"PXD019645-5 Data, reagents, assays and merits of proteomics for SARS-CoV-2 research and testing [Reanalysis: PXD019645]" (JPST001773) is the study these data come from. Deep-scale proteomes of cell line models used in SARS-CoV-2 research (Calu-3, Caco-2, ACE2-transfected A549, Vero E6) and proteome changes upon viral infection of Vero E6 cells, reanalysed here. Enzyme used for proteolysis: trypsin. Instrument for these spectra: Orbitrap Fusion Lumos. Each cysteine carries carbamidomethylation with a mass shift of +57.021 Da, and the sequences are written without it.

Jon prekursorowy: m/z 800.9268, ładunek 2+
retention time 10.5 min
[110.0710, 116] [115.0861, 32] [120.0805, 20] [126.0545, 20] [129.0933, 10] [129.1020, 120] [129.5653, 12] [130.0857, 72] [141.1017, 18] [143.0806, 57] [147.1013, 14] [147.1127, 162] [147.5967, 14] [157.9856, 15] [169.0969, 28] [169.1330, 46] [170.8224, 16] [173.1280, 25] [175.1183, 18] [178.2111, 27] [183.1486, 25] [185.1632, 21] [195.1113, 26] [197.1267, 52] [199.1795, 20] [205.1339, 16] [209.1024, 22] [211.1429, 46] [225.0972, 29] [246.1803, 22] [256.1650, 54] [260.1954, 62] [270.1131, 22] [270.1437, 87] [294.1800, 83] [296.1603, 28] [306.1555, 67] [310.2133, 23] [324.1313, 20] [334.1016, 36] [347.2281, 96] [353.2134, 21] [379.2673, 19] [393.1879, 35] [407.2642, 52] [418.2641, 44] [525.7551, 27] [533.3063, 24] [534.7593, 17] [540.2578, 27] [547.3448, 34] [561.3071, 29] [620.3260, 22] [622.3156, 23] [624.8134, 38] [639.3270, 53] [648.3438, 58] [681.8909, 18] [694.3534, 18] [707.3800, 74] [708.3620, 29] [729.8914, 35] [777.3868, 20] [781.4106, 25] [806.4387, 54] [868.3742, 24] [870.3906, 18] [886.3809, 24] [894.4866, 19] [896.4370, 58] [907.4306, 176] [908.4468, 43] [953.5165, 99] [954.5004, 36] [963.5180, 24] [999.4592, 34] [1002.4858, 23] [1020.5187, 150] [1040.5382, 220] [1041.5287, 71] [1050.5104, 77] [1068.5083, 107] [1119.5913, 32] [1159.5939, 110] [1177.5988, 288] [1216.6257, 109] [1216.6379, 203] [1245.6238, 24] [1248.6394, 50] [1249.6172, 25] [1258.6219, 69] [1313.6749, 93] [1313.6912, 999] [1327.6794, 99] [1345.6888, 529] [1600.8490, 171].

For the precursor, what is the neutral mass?
It comes to 1599.839 Da, via (m/z − 1.00728) × 2.

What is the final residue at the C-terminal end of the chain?
K, lysine.

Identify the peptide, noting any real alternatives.
AALPAHSFVCSLSLK (almost certain, 99%)

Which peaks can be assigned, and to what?
y1 (147.1127); y2 (260.1954); y3 (347.2281); y5 (547.3448); y6 (707.3800); y7 (806.4387); y8 (953.5165); y9 (1040.5382); y10 (1177.5988); y11 (1248.6394); y11++ (624.8134); y12 (1345.6888); y13++ (729.8914); b2 (143.0806); b3 (256.1650); b4 (353.2134); b6 (561.3071); b7 (648.3438); b9 (894.4866); y1-H2O (129.1020); y1-NH3 (130.0857); y10-H2O (1159.5939); y12-H2O (1327.6794); a2 (115.0861); p (1600.8490); int PAH (306.1555); int PAHS (393.1879); int PAHSF (540.2578); int PAHSFV (639.3270); imm. H (110.0710); imm. F (120.0805)

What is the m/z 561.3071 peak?
The ion b6 accounts for m/z 561.3071: the first 6 residues (AALPAH), charge 1+.